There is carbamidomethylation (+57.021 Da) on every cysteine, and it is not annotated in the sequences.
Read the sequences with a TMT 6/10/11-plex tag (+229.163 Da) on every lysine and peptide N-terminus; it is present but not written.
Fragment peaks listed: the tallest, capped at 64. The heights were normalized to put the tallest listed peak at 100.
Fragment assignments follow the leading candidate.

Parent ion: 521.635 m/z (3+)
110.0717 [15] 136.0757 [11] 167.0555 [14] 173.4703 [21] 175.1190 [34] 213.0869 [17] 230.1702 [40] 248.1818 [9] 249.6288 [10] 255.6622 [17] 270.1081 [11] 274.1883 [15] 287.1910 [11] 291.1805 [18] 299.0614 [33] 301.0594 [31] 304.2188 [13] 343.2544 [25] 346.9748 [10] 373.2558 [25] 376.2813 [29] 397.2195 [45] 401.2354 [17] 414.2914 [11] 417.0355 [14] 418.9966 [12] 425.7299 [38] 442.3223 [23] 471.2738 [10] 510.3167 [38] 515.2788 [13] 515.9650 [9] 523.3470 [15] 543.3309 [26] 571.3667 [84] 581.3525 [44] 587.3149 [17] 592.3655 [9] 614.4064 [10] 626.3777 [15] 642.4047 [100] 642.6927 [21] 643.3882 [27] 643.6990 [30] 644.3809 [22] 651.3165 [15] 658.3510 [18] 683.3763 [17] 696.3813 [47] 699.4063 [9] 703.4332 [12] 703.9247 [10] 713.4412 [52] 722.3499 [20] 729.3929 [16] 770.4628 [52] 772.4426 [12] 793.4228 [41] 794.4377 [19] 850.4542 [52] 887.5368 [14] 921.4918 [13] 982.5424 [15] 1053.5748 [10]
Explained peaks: y1 +R at 175.1190, y2 +V at 274.1883, y3 +V at 373.2558, y4 +H at 510.3167, y4^2 at 255.6622, y5 +A at 581.3525, y5^2 at 291.1805, y6 +D at 696.3813, y7^2 +P at 397.2195, y8 +G at 850.4542, y8^2 at 425.7299, y9 +A at 921.4918, b1 +L at 343.2544, b2 +V at 442.3223, b3 +E at 571.3667, b4 +A at 642.4047, b5 +A at 713.4412, b6 +G at 770.4628, b8 +PD at 982.5424, b9 +A at 1053.5748, a4 at 614.4064, internal PD at 213.0869, internal GPD at 270.1081, immonium H at 110.0717, tag ion at 230.1702
ID: LVEAAGPDAHVVR
Posterior probability: 99%
PTMs: only the fixed ones; Elemental formula: C66[13C]4H116N19[15N]O20; From protein: Pyrroline-5-carboxylate reductase (CHLRE_03g154550v5, A8J7M2); Location: 183-195; Organism: Chlamydomonas reinhardtii; Order not shown by the fragments: none

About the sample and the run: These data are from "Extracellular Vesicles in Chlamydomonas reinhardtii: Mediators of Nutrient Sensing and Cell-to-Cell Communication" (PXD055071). This one is from Chlamydomonas reinhardtii. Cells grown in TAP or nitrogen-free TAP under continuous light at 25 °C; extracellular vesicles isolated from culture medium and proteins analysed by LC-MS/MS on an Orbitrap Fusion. Digestion enzyme: trypsin. Peptides were fragmented with HCD and the spectra were recorded on Orbitrap Fusion.